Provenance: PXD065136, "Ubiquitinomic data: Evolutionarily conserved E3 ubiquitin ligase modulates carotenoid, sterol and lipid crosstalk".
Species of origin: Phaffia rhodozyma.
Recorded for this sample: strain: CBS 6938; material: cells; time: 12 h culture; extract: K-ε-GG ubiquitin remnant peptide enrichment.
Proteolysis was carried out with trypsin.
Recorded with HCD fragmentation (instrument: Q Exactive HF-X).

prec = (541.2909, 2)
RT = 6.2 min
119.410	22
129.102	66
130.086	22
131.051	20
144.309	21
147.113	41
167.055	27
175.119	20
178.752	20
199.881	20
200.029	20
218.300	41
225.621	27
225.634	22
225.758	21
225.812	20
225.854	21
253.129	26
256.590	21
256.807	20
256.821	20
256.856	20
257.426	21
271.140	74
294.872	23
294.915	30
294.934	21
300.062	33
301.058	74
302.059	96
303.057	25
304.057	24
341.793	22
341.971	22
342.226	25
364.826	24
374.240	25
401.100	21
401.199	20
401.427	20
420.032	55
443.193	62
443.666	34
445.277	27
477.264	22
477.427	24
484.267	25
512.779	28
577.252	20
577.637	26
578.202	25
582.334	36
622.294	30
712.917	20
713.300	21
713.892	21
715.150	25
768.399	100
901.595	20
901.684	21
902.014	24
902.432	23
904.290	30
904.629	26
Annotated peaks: 147.11 = y1 +K, 374.24 = y3 +NL, 445.28 = y4 +A, 582.33 = y5 +H, 768.40 = y7 +GE, 129.10 = y1-H2O, 130.09 = y1-NH3
First choice: AK(gg)GEHANLK - 90%
Precursor mass error: -0.3 ppm
Backbone bonds with an ion: 5 of 8
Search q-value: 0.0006
Protein: 60s ribosomal protein l21 (A0A0F7SSC6)
Species: Phaffia rhodozyma
Neutral mass: 1080.567 Da